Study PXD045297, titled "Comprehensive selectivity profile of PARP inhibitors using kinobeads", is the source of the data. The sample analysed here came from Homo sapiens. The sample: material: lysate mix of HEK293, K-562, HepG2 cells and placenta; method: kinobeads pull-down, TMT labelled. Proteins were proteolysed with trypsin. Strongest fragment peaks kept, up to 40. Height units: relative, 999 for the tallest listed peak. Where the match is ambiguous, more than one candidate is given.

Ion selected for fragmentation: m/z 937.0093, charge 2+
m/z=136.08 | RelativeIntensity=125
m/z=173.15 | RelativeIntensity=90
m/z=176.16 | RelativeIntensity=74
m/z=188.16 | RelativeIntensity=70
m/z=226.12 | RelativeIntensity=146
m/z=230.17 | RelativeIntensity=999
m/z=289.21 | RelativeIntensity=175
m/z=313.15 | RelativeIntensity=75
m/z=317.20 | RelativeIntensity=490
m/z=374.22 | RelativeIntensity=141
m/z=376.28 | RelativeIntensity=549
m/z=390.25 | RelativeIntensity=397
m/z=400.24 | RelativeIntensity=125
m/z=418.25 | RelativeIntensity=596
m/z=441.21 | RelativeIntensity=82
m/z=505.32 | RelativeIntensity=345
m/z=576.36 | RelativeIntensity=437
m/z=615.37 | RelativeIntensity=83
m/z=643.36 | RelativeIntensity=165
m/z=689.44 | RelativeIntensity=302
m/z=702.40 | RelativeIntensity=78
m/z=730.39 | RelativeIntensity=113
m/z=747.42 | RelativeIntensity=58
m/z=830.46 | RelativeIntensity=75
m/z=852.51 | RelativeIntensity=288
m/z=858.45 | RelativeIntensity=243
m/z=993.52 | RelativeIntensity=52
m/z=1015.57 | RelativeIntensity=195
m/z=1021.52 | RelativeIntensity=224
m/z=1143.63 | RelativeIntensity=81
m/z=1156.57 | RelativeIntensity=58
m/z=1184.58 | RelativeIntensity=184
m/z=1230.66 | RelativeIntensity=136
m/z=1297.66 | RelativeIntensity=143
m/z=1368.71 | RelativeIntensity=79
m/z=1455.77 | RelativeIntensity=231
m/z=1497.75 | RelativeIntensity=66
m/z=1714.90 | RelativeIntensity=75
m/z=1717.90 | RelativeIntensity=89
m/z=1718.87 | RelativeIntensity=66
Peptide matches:
1. [TMT6plex]-STPQSQYYLAEK[TMT6plex]	0.99
Formula: C79[13C]8H135N17[15N]2O26; Precursor error: +0.3 ppm; Matched intensity: 91%; Bonds covered: 10 of 11; Species: Homo sapiens; Precursor neutral mass: 1872.004 Da; Termini: one end was not made by the enzyme; Residues whose order the peaks leave open: P3-Q4
Peak assignments:
m/z=136.08 | RelativeIntensity=125 | assignment=imm Y
m/z=173.15 | RelativeIntensity=90 | assignment=?
m/z=176.16 | RelativeIntensity=74 | assignment=?
m/z=188.16 | RelativeIntensity=70 | assignment=?
m/z=226.12 | RelativeIntensity=146 | assignment=PQ internal
m/z=230.17 | RelativeIntensity=999 | assignment=intact tag
m/z=289.21 | RelativeIntensity=175 | assignment=a1
m/z=313.15 | RelativeIntensity=75 | assignment=PQS internal
m/z=317.20 | RelativeIntensity=490 | assignment=b1
m/z=374.22 | RelativeIntensity=141 | assignment=?
m/z=376.28 | RelativeIntensity=549 | assignment=y1
m/z=390.25 | RelativeIntensity=397 | assignment=a2
m/z=400.24 | RelativeIntensity=125 | assignment=b2-H2O
m/z=418.25 | RelativeIntensity=596 | assignment=b2
m/z=441.21 | RelativeIntensity=82 | assignment=PQSQ internal
m/z=505.32 | RelativeIntensity=345 | assignment=y2
m/z=576.36 | RelativeIntensity=437 | assignment=y3
m/z=615.37 | RelativeIntensity=83 | assignment=a4
m/z=643.36 | RelativeIntensity=165 | assignment=b4
m/z=689.44 | RelativeIntensity=302 | assignment=y4
m/z=702.40 | RelativeIntensity=78 | assignment=a5
m/z=730.39 | RelativeIntensity=113 | assignment=b5
m/z=747.42 | RelativeIntensity=58 | assignment=?
m/z=830.46 | RelativeIntensity=75 | assignment=a6
m/z=852.51 | RelativeIntensity=288 | assignment=y5
m/z=858.45 | RelativeIntensity=243 | assignment=b6
m/z=993.52 | RelativeIntensity=52 | assignment=a7
m/z=1015.57 | RelativeIntensity=195 | assignment=y6
m/z=1021.52 | RelativeIntensity=224 | assignment=b7
m/z=1143.63 | RelativeIntensity=81 | assignment=y7
m/z=1156.57 | RelativeIntensity=58 | assignment=?
m/z=1184.58 | RelativeIntensity=184 | assignment=b8
m/z=1230.66 | RelativeIntensity=136 | assignment=y8
m/z=1297.66 | RelativeIntensity=143 | assignment=b9
m/z=1368.71 | RelativeIntensity=79 | assignment=b10
m/z=1455.77 | RelativeIntensity=231 | assignment=y10
m/z=1497.75 | RelativeIntensity=66 | assignment=b11
m/z=1714.90 | RelativeIntensity=75 | assignment=?
m/z=1717.90 | RelativeIntensity=89 | assignment=?
m/z=1718.87 | RelativeIntensity=66 | assignment=?